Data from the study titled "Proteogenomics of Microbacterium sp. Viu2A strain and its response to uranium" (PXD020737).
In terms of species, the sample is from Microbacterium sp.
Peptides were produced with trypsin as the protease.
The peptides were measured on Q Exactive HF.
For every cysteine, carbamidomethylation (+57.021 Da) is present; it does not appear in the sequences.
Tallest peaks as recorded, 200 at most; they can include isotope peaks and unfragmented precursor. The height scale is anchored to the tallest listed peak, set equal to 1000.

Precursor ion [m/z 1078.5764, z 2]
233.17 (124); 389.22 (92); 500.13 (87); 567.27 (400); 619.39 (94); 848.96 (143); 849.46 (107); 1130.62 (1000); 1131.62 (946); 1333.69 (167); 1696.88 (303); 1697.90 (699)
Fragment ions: 619.39 y5, 1130.62 y10, 1696.88 y16, 848.96 y16++, 389.22 b4, 233.17 a2, 567.27 int(PGPLSD), 849.46 y16++ isotope, 1131.62 y10 isotope
Peptide candidates:
1) LFAGAPGPLSDPGEIDFVVVR (prob. 0.60)
Measured neutral mass: 2155.138 Da